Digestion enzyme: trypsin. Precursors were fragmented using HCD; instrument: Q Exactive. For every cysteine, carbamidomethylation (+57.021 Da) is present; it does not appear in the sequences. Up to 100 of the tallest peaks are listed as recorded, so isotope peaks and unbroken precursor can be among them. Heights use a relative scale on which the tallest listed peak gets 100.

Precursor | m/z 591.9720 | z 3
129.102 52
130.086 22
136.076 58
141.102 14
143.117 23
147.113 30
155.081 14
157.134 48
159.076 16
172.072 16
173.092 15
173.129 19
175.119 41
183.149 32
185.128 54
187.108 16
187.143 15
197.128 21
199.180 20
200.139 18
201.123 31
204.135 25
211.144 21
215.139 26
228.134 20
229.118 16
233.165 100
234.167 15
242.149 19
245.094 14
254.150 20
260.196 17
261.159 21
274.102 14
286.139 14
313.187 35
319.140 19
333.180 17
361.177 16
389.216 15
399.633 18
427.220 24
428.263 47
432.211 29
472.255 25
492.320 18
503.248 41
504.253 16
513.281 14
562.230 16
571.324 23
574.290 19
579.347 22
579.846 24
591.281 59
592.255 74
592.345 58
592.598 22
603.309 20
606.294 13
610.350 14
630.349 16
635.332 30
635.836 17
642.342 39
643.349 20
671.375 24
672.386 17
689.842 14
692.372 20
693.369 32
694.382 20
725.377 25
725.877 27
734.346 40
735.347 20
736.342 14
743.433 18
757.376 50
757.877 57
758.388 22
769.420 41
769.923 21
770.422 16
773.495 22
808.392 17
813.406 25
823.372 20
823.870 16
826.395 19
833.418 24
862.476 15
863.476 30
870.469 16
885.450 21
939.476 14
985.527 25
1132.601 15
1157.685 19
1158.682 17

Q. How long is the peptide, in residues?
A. Number of residues: 16.

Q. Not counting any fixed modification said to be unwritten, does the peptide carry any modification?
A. Yes; oxidation on M4.

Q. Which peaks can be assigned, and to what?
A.
ion	m/z
y(1) +K	147.11
y(2) +L	260.20
y(3)++ +L	187.14
y(10)	985.53
y(11) +F	1132.60
y(12)++ +H	635.33
y(14)++ +PM[+15.9949]	757.38
b(2) +LF	261.16
y(1)-H2O	129.10
y(1)-NH3	130.09
y(14)-CH4SO++	725.38
a(2)	233.17
a(2) iso1	234.17
y(12)++ iso1	635.84
y(14)-CH4SO++ iso1	725.88
y(14)++ iso1	757.88

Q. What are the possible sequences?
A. LFPM[+15.9949]HFGGDNPATLLK (prob. 0.99)

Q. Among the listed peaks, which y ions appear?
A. y1, y2, y3, y10, y11, y12 and y14.